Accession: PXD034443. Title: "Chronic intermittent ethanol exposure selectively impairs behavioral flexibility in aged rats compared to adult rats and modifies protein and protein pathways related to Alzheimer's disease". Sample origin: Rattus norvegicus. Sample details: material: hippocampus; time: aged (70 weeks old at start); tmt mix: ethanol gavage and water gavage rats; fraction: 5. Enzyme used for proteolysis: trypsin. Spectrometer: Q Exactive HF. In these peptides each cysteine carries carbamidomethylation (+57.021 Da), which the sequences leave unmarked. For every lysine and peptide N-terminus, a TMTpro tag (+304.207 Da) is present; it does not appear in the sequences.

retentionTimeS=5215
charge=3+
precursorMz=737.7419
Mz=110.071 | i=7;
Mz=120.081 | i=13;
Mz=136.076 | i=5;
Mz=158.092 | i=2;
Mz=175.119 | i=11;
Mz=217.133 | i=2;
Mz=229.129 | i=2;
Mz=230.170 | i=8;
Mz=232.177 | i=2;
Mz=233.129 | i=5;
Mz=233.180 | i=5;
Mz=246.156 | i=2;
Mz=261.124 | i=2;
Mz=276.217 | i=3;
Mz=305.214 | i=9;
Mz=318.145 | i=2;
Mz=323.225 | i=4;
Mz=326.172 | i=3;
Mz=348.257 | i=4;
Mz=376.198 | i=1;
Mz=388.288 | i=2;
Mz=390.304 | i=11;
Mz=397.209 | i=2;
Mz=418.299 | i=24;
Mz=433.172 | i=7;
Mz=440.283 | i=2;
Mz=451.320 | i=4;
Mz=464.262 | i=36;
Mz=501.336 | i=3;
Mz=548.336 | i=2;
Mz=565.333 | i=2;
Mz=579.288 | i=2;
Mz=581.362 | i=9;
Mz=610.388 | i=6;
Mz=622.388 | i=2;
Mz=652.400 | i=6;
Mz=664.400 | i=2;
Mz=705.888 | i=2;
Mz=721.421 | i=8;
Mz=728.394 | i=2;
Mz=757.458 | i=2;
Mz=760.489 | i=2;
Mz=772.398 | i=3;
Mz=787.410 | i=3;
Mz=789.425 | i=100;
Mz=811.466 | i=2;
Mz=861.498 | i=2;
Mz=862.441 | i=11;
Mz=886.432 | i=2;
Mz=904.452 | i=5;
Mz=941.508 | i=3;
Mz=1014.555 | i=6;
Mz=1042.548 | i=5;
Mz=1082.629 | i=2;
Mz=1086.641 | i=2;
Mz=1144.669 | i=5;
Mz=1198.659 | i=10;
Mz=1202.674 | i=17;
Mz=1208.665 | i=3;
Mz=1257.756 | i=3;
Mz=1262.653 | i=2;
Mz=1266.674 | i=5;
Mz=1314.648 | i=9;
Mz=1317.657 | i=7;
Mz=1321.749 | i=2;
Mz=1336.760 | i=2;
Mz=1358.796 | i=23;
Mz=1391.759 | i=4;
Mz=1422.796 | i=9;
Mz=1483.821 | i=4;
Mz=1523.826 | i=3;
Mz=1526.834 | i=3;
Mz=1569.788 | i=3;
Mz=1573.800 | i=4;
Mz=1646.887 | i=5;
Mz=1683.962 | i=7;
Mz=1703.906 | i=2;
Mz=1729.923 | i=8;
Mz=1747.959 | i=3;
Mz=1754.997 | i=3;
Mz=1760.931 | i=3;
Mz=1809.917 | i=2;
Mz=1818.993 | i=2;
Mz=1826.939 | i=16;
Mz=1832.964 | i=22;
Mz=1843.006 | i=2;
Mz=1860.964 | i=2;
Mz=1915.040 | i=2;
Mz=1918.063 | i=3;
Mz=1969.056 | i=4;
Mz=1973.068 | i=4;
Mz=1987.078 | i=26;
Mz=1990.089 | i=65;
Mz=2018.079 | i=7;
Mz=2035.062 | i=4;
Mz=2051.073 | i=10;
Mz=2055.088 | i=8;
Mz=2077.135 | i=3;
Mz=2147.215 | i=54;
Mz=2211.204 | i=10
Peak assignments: 175.119 [y1 +R], 246.156 [y2 +A], 464.262 [y4 +AF], 579.288 [y5 +D], 789.425 [y7 +PL], 904.452 [y8 +D], 1336.760 [y9 +K], 1483.821 [y10 +F], 1646.887 [y11 +Y], 418.299 [b1 +L], 565.333 [b2 +M(+15.99)], 728.394 [b3 +Y], 1422.796 [b6 +FKD], 1747.959 [b9 +PLD], 1818.993 [b10 +A], 158.092 [y1-NH3], 229.129 [y2-NH3], 376.198 [y3-NH3], 772.398 [y7-NH3], 1729.923 [y12-CH4SO], 501.336 [b2-CH4SO], 664.400 [b3-CH4SO], 811.466 [b4-CH4SO], 1358.796 [b6-CH4SO], 1683.962 [b9-CH4SO], 1754.997 [b10-CH4SO], 390.304 [a1], 2211.204 [parent], 326.172 [int. DPL], 397.209 [int. PLDA], 120.081 [immonium F], 136.076 [immonium Y], 305.214 [intact tag]
ID: LM(+15.99)YFKDPLDAFAR
P(correct): 99%
PTMs: oxidation on M2 | Precursor mass error: -0.7 ppm | Intensity explained: 42% | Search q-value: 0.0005